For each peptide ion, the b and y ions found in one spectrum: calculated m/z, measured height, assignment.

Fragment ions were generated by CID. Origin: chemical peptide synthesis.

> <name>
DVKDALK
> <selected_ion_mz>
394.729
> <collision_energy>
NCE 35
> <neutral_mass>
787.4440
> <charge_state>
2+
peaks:
147.113: 100 [y1]
215.103: 110 [b2]
229.616: 10 [b4^2]
260.197: 20 [y2]
287.682: 70 [y5^2]
321.676: 10 [b6^2]
331.234: 180 [y3]
337.216: 1000 [y6^2]
343.198: 70 [b3]
446.261: 150 [y4]
458.225: 140 [b4]
529.262: 30 [b5]
574.356: 440 [y5]
642.346: 110 [b6]
//

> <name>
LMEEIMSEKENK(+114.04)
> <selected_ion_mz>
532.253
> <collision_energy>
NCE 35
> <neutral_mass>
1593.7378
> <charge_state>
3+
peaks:
245.132: 160 [b2]
261.156: 80 [y1]
316.672: 20 [y4^2]
374.174: 30 [b3]
375.199: 30 [y2]
381.193: 10 [y5^2]
424.709: 90 [y6^2]
490.229: 100 [y7^2]
503.217: 50 [b4]
504.241: 60 [y3]
546.771: 50 [y8^2]
610.781: 20 [b10^2]
611.293: 160 [y9^2]
616.301: 100 [b5]
632.336: 50 [y4]
667.802: 190 [b11^2]
675.814: 1000 [y10^2]
741.334: 370 [y11^2]
747.342: 40 [b6]
761.379: 30 [y5]
848.411: 90 [y6]
963.416: 10 [b8]
979.451: 40 [y7]
1091.511: 10 [b9]
1092.535: 10 [y8]
//

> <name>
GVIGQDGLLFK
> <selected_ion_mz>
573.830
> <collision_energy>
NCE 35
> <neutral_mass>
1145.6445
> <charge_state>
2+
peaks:
270.181: 70 [b3]
294.181: 110 [y2]
327.203: 30 [b4]
407.265: 100 [y3]
410.732: 20 [y7^2]
455.261: 40 [b5]
495.785: 1000 [y9^2]
692.398: 110 [y6]
740.394: 50 [b8]
820.456: 90 [y7]
853.478: 90 [b9]
877.478: 430 [y8]
990.562: 100 [y9]
1000.546: 80 [b10]
//

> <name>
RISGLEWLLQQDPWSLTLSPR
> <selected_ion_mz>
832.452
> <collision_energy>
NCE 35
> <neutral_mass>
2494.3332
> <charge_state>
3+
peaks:
272.172: 192 [y2]
359.204: 423 [y3]
387.229: 19 [y7^2]
472.288: 115 [y4]
478.272: 96 [b8^2]
527.330: 38 [b5]
528.795: 289 [y9^2]
534.814: 115 [b9^2]
573.336: 365 [y5]
586.309: 38 [y10^2]
598.843: 96 [b10^2]
650.338: 58 [y11^2]
656.373: 96 [b6]
662.872: 250 [b11^2]
686.420: 135 [y6]
714.367: 96 [y12^2]
720.386: 404 [b12^2]
768.912: 58 [b13^2]
770.910: 115 [y13^2]
773.452: 192 [y7]
842.452: 135 [b7]
861.952: 135 [b14^2]
905.468: 154 [b15^2]
920.491: 58 [y15^2]
955.536: 250 [b8]
959.531: 38 [y8]
962.010: 308 [b16^2]
1012.534: 154 [b17^2]
1056.584: 558 [y9]
1068.620: 615 [b9]
1070.065: 769 [y18^2]
1112.592: 1000 [b19^2]
1113.581: 308 [y19^2]
1161.118: 38 [b20^2]
1171.611: 289 [y10]
1196.679: 96 [b10]
1299.669: 115 [y11]
1324.737: 58 [b11]
1427.728: 77 [y12]
1439.764: 115 [b12]
//

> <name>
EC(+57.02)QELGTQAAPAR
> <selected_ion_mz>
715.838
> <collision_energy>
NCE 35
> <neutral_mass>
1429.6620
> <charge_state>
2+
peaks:
290.081: 30 [b2]
343.209: 1000 [y3]
414.246: 350 [y4]
418.139: 20 [b3]
485.283: 240 [y5]
547.182: 50 [b4]
571.302: 40 [y11^2]
613.342: 170 [y6]
651.317: 60 [y12^2]
660.266: 160 [b5]
771.411: 670 [y8]
818.335: 40 [b7]
884.495: 170 [y9]
946.393: 60 [b8]
1013.537: 70 [y10]
1017.431: 150 [b9]
1088.468: 610 [b10]
1141.596: 70 [y11]
1256.558: 30 [b12]
//